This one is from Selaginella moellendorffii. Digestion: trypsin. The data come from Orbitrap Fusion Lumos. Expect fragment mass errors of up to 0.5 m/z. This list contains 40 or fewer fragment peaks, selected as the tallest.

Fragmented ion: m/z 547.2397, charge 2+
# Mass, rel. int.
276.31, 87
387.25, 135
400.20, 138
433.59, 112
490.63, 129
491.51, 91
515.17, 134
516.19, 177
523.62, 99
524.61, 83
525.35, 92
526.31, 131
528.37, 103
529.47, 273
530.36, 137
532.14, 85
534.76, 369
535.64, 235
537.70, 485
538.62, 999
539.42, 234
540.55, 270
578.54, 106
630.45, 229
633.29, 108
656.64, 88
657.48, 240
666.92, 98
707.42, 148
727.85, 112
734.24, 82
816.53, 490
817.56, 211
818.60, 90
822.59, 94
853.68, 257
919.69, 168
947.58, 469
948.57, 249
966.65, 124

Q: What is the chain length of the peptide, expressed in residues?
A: It contains 8 residues.

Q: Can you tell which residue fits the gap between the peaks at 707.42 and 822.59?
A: Difference 115.17, in line with aspartate (D) (residue mass 115.03).

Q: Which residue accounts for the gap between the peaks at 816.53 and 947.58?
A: Observed difference: 131.05. Matching residue: methionine (M). Residue mass: 131.04.

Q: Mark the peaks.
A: 578.54 = y4, 707.42 = y5 +E, 822.59 = y6 +D, 387.25 = b3 +RDD, 516.19 = b4 +E, 630.45 = b5 +N, 816.53 = b6 +W, 947.58 = b7 +M, 538.62 = precursor-H2O 2+, 817.56 = b6 iso1, 948.57 = b7 iso1

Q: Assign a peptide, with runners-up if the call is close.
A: RDDENWMK, probability 99%

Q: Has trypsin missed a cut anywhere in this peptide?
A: Missed cleavage count: 1; located after R1.